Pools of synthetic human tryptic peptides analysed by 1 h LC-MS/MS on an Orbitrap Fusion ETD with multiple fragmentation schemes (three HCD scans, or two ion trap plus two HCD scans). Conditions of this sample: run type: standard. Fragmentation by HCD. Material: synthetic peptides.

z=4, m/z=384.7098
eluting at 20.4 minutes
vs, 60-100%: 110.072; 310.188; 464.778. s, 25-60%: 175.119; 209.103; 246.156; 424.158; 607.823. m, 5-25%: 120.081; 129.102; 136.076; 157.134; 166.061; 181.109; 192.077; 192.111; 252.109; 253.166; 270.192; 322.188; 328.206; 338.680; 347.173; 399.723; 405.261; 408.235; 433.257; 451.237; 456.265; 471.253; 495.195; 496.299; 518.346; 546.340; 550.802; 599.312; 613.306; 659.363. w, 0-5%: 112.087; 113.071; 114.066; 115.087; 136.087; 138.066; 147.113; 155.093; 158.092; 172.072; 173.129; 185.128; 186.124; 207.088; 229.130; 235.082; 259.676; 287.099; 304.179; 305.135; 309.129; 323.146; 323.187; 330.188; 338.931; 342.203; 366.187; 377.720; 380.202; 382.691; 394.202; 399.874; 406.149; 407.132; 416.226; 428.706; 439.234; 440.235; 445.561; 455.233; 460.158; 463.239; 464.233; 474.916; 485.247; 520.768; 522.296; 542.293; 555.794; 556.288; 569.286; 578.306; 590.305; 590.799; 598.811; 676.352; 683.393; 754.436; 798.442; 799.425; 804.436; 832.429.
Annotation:
m/z 175.119: y1 +R
m/z 246.156: y2 +A
m/z 192.111: y3²⁺ +H
m/z 496.299: y4 +L
m/z 659.363: y5 +Y
m/z 330.188: y5²⁺
m/z 408.235: y6²⁺ +R
m/z 464.778: y7²⁺ +L
m/z 310.188: y7³⁺
m/z 522.296: y8²⁺ +D
m/z 550.802: y9²⁺ +G
m/z 607.823: y10²⁺ +N
m/z 676.352: y11²⁺ +H
m/z 451.237: y11³⁺
m/z 338.680: y11⁴⁺
m/z 474.916: y12³⁺ +A
m/z 185.128: b2 +LA
m/z 322.188: b3 +H
m/z 439.234: b8²⁺
m/z 520.768: b9²⁺ +Y
m/z 158.092: y1-NH3
m/z 229.130: y2-NH3
m/z 366.187: y3-NH3
m/z 798.442: y6-NH3
m/z 399.723: y6-NH3²⁺
m/z 456.265: y7-NH3²⁺
m/z 542.293: y9-NH3²⁺
m/z 599.312: y10-NH3²⁺
m/z 304.179: b3-H2O
m/z 157.134: a2
m/z 172.072: internal NG
m/z 181.109: internal AH-CO
m/z 209.103: internal AH
m/z 252.109: internal HN
m/z 270.192: internal LR
m/z 287.099: internal NGD
m/z 309.129: internal HNG
m/z 323.146: internal AHN
m/z 424.158: internal HNGD
m/z 433.257: internal LRY
m/z 485.247: internal YLHA
m/z 546.340: internal LRYL
m/z 110.072: H immonium
m/z 112.087: R-NH3 immonium
m/z 136.076: Y immonium
m/z 338.931: y11⁴⁺+i
Best hit: LAHNGDLRYLHAR, 0.99
Modifications: none; Precursor error: -1.0 ppm; Share of listed intensity explained: 77%; Bond coverage: 12 of 12; Observed mass: 1534.810 Da